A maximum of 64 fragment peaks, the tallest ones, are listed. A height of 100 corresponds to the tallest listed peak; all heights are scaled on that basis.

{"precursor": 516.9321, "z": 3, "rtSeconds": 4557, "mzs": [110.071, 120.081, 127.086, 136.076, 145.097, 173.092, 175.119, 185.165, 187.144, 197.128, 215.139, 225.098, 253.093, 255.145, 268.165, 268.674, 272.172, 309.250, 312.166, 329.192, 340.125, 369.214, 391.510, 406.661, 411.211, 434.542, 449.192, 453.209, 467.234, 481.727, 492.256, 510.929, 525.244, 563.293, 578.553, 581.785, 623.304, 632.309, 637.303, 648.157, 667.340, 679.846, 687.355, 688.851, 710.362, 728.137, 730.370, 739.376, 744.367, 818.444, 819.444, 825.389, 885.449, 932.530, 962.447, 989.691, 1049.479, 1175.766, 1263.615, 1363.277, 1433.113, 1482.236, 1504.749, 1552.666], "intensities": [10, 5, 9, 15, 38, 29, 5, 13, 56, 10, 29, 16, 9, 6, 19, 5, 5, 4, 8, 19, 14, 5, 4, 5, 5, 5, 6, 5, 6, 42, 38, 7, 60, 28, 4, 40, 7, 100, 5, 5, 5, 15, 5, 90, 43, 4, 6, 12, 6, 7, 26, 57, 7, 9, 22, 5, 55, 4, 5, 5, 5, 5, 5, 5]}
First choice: ATLTISHDFAYGPR (very strong, 99%)
Formula: C70H105N19O21
Theoretical neutral mass: 1547.7732 Da
Precursor error: +0.8 ppm
Matched intensity: 84%
Backbone bonds with an ion: 13 of 13
Source protein: peptidylprolyl isomerase (CHLRE_13g586300v5, A8HUK0)
Protein's organism: Chlamydomonas reinhardtii
Neutral mass: 1547.774 Da
Labelled peaks:
ion	m/z
H immonium	110.071
F immonium	120.081
Y immonium	136.076
a2	145.097
b2	173.092
y1	175.119
internal-TL-CO	187.144
internal-TL-H2O	197.128
internal-TL	215.139
internal-SH	225.098
internal-HD	253.093
y2-NH3	255.145
b3-H2O	268.165
y2	272.172
y3-NH3	312.166
y3	329.192
internal-SHD	340.125
b4-H2O	369.214
b8-H2O^2+	411.211
internal-ISHD	453.209
y8^2+	481.727
y4	492.256
precursor-H2O^3+	510.929
y9^2+	525.244
y5	563.293
y10^2+	581.785
y11-H2O^2+	623.304
y11^2+	632.309
y12-H2O^2+	679.846
y12^2+	688.851
y6	710.362
y13-H2O^2+	730.370
y13^2+	739.376
y7	825.389
y8	962.447
y9	1049.479
y11	1263.615

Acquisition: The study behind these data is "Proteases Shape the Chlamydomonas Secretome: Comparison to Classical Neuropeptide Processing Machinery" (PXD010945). The origin of the sample is Chlamydomonas reinhardtii. Experimental condition: material: soluble secretome of mating gametes; extract: SDS-PAGE gel slice, tryptic digest. The digesting enzyme was trypsin. Spectra from Orbitrap Fusion.